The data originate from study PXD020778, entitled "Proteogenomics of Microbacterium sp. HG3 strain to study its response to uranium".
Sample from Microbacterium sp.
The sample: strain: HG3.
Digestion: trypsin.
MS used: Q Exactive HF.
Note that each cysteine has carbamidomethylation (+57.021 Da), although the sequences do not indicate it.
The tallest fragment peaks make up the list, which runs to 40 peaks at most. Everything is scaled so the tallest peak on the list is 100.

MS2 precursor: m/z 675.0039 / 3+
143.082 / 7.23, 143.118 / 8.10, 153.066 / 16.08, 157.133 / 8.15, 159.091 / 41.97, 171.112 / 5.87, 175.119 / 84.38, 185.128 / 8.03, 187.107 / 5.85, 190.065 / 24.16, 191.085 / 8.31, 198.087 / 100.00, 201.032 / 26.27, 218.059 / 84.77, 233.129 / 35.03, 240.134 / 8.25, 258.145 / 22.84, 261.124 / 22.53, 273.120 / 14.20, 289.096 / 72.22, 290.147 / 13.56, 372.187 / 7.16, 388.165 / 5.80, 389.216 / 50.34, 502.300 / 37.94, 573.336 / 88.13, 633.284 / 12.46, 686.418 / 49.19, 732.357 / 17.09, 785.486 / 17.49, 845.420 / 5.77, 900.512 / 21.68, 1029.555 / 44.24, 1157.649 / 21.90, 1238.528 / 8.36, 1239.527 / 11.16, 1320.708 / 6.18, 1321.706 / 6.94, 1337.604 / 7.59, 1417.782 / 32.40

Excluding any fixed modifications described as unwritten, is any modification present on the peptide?
No reportable modification.

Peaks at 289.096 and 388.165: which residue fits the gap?
Spacing 99.069 -> valine (V), residue mass 99.068.

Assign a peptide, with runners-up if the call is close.
1) GCAVSMPYKEDVIALVDR: high

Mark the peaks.
int AV-CO = 143.12, int IA-CO = 157.13, int AV = 171.11, y1 = 175.12, int IA = 185.13, int VS = 187.11, a2 = 190.07, b2 = 218.06, int PY-CO = 233.13, int KE-H2O = 240.13, int KE = 258.15, int PY = 261.12, y2-NH3 = 273.12, b3 = 289.10, y2 = 290.15, y3-NH3 = 372.19, b4 = 388.17, y3 = 389.22, y4 = 502.30, y5 = 573.34, int PYKED = 633.28, y6 = 686.42, int PYKEDV = 732.36, y7 = 785.49, y8 = 900.51, y9 = 1029.56, y10 = 1157.65, b11 = 1238.53, b11 iso1 = 1239.53, y11 = 1320.71, y11 iso1 = 1321.71, b12 = 1337.60, y12 = 1417.78

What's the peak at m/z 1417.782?
At m/z 1417.782 the ion is y12, which denotes the last 12 residues (PYKEDVIALVDR), charge 1+.

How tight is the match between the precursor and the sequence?
The deviation from the calculated m/z of 675.0044 is -0.8 ppm.

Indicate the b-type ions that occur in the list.
b2, b3, b4, b11 and b12.

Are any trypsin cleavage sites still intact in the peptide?
Missed sites: 1, after K9.